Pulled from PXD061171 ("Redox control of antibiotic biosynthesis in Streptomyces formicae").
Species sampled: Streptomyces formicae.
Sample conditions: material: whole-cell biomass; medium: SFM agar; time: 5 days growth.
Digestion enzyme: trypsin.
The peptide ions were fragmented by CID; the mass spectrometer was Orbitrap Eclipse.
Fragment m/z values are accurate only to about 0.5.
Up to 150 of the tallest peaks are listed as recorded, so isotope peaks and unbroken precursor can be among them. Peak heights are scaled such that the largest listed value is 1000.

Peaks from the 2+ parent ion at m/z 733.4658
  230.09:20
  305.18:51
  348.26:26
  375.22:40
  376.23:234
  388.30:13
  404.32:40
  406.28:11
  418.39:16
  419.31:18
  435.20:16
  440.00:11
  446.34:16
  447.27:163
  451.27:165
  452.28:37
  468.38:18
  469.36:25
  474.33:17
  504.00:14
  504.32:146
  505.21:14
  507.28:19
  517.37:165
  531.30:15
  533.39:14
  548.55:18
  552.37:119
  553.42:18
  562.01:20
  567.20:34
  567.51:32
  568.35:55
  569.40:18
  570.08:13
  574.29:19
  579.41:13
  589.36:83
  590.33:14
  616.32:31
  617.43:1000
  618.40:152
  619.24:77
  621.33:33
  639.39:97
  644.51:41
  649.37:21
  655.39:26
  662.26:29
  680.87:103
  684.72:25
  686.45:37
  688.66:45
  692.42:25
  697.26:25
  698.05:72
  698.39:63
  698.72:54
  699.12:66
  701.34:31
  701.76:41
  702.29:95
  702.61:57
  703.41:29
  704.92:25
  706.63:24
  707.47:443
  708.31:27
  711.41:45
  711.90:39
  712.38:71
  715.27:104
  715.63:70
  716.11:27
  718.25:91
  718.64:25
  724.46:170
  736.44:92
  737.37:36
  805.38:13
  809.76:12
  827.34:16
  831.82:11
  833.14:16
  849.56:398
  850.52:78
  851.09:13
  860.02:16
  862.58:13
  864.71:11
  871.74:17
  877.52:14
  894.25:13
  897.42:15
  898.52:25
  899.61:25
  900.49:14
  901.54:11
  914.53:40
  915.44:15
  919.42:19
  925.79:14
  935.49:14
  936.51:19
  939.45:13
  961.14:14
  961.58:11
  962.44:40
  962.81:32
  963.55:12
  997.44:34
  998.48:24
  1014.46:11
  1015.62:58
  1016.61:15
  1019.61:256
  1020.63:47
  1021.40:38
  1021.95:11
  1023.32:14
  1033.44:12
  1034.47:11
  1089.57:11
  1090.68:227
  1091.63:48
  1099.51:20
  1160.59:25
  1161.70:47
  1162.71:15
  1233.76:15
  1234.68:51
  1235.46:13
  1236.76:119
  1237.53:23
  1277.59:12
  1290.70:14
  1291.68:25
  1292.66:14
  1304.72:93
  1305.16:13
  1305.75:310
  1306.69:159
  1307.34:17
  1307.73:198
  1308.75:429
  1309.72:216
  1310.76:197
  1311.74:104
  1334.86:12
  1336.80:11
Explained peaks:
  451.27 y1 +K[TMTpro]
  552.37 y2 +T
  639.39 y3 +S
  736.44 y4 +P
  849.56 y5 +L
  1019.61 y7 +GI
  1090.68 y8 +A
  376.23 b1 +[TMTpro]-A
  447.27 b2 +A
  504.32 b3 +G
  617.43 b4 +I
  914.53 b7 +LPS
  1015.62 b8 +T
  621.33 y3-H2O
  712.38 b5-H2O
  348.26 a1
  589.36 a4
  724.46 p-H2O++
  452.28 y1 iso1
  505.21 b3 iso1
  553.42 y2 iso1
  618.40 b4 iso1
  737.37 y4 iso1
  850.52 y5 iso1
  915.44 b7 iso1
  1016.61 b8 iso1
  1020.63 y7 iso1
  1091.63 y8 iso1
Rank 1: [TMTpro]-AAGILPSTK[TMTpro], probability 0.99
Modifications: a TMTpro tag on the N-terminus and a TMTpro tag on K9
Matched intensity: 41%
Backbone bonds with an ion: 8 of 8
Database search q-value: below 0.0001
From protein: Imidazoleglycerol-phosphate dehydratase (hisB, A0A291Q679)
Position in protein: 186-194
Species: Streptomyces formicae